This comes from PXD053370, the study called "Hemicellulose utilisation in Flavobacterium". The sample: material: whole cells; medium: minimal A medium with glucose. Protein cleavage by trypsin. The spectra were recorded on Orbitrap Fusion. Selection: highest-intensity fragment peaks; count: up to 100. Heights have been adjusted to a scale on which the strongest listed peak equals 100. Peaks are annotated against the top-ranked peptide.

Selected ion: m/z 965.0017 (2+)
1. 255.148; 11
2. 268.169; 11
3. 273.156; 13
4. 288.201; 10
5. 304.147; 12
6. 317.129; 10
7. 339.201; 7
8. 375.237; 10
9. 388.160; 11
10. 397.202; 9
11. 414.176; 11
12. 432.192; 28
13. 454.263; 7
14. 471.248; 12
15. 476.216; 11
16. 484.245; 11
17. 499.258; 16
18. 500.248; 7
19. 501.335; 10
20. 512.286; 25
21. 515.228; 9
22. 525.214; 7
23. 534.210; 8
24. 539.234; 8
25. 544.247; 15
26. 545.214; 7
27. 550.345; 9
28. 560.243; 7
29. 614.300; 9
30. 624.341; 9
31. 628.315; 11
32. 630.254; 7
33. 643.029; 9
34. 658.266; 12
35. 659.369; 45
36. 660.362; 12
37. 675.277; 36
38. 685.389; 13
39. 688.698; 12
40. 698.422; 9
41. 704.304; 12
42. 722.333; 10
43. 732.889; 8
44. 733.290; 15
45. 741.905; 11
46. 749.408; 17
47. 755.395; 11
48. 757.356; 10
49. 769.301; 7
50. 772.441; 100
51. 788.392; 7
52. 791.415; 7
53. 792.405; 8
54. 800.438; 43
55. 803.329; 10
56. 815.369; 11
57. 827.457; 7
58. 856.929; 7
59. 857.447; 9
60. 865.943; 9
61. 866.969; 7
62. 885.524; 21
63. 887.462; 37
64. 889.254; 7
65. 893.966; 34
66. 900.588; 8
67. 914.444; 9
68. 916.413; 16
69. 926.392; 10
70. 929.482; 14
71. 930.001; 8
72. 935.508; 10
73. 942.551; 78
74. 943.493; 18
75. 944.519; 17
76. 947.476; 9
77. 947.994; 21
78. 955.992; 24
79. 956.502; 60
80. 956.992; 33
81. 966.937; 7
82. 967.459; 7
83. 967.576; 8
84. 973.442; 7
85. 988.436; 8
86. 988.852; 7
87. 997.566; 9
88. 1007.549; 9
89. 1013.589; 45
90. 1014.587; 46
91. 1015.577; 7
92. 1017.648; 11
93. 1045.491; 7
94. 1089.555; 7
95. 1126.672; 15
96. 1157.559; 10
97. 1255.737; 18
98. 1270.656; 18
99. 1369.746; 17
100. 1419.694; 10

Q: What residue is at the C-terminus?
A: Residue: arginine (R).

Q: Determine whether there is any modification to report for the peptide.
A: No, none to report.

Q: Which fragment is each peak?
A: 288.20 [y2] | 375.24 [y3] | 414.18 [b5-H2O] | 432.19 [b5] | 512.29 [y4] | 560.24 [b6] | 659.37 [y5] | 675.28 [b7] | 685.39 [y12 2+] | 749.41 [y13 2+] | 772.44 [y6] | 791.42 [y14-NH3 2+] | 803.33 [b8] | 856.93 [y15-NH3 2+] | 885.52 [y7] | 893.97 [y16 2+] | 916.41 [b9] | 929.48 [y17 2+] | 942.55 [y8] | 955.99 [prec-H2O 2+] | 956.50 [prec-NH3 2+] | 1013.59 [y9] | 1014.59 [y9 isotope] | 1126.67 [y10] | 1157.56 [b12] | 1270.66 [b13] | 1369.75 [y12]

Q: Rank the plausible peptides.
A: AAGMTQDQLAGILFHSLR - near certain, 99%

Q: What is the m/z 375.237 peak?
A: What appears at m/z 375.237 is y3, namely the last 3 residues (SLR), charge 1+.